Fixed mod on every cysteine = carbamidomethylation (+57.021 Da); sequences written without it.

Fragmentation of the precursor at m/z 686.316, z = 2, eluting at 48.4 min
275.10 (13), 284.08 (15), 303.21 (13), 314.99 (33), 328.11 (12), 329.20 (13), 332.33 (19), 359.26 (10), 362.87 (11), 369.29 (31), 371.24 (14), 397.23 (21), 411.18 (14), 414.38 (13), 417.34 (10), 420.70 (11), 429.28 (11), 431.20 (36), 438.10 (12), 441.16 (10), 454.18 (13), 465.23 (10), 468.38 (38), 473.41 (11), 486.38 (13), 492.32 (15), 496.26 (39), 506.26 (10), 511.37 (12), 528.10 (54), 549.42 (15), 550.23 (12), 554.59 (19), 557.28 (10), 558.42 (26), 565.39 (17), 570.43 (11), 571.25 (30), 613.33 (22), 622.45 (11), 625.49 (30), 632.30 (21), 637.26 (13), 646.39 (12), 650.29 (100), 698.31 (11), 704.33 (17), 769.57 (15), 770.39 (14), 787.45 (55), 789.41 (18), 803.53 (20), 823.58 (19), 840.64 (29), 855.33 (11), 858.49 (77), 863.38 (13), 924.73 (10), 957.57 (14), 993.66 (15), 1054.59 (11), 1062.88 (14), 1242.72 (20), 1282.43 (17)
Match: EGMPVAHTGGMER
P(correct): 99%
Modifications: none
Formula: C55H90N18O19S2
Monoisotopic mass: 1370.6071 Da
Bond coverage: 8 of 12
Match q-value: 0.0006
Precursor neutral mass: 1370.617 Da
Annotation: {"y4": 492.32, "y5": 549.42, "y6": 650.29, "y7": 787.45, "y8": 858.49, "y9": 957.57, "y10": 1054.59, "y10^2+": 528.10, "y12": 1242.72, "b8": 823.58, "y3-H2O": 417.34, "b4-H2O": 397.23, "b5-H2O": 496.26, "b7-H2O": 704.33, "a5": 486.38}

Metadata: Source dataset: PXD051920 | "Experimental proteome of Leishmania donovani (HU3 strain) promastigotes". Taxon: Leishmania donovani. The sample: strain: HU3; material: promastigote cells; time: mid-logarithmic growth phase; medium: RPMI with 10% fetal bovine serum and hemin. The digestion used trypsin. These spectra were measured on LTQ Orbitrap Velos. The fragment scans are low resolution (about ±0.5 m/z).